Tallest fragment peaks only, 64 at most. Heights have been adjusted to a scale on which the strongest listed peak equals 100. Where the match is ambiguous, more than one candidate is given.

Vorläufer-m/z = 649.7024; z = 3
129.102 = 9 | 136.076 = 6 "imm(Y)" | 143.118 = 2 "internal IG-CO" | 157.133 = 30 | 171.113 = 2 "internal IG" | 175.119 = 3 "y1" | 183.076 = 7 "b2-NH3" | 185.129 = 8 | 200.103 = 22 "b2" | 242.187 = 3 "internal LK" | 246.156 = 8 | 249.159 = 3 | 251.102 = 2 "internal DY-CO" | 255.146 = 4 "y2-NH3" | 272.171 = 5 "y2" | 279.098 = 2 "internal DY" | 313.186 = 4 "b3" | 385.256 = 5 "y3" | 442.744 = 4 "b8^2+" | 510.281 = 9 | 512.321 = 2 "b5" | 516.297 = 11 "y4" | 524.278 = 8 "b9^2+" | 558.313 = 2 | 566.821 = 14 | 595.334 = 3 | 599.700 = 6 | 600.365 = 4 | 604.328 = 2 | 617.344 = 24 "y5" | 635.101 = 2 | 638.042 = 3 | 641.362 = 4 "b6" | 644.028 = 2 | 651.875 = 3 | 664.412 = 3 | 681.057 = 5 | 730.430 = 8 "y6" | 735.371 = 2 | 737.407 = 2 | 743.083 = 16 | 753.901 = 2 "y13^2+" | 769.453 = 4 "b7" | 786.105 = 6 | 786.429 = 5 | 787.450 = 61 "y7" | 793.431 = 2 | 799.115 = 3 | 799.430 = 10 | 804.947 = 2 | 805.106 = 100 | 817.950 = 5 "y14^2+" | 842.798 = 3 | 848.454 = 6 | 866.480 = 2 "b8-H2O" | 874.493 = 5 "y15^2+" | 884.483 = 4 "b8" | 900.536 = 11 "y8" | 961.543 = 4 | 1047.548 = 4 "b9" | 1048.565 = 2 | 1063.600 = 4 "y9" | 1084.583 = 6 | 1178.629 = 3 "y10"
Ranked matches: {"AQLKAEKDYIGLTMLPR": 0.90}
Modified residues: none
Formula: C87H147N23O25S
Precursor mass error: +10.0 ppm
Matched intensity: 45%
Bond coverage: 15 of 16
Source protein: Small ribosomal subunit protein uS14 (rpsN, B2UP25)
Location: 25-41

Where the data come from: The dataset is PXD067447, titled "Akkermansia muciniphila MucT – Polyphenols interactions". The sample was obtained from Akkermansia muciniphila ATCC BAA-835. The sample: strain: MucT (ATCC BAA-835); material: cells; medium: basal medium; treatment: vehicle control; time: 21 h. The digest was prepared with trypsin. The peptide ions were fragmented by HCD; the mass spectrometer was Orbitrap Exploris 480.